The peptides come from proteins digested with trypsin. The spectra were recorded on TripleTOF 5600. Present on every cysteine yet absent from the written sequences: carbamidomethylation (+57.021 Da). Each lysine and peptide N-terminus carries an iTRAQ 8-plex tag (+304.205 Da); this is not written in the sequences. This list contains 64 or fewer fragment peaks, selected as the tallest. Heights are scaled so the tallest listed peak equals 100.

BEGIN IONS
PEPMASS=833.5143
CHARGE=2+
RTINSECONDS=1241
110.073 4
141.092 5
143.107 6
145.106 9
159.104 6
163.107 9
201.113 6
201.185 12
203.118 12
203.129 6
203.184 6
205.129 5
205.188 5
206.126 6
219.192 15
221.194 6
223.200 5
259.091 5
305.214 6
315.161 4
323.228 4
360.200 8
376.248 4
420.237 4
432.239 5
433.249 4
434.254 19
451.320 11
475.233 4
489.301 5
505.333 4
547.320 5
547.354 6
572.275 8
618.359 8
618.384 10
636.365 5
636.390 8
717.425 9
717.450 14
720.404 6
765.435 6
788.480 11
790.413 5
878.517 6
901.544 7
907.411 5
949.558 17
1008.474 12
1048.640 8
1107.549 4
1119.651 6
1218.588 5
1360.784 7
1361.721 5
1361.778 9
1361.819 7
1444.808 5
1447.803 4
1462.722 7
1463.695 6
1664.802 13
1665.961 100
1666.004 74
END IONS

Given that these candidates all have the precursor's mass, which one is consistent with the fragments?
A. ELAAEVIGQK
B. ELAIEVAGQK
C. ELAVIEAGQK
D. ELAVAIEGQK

Chosen: D (ELAVAIEGQK). The counts of b and y ions that match are 7 for A, 6 for B, 8 for C and 11 for D.

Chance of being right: 0.99
Fragment matches: 1666.00 precursor | 434.25 b1 | 949.56 y6 | 717.45 b4 | 451.32 y1 | 788.48 b5 | 618.38 b3 | 1048.64 y7 | 636.39 y3 | 765.44 y4 | 878.52 y5 | 1119.65 y8 | 305.21 whole tag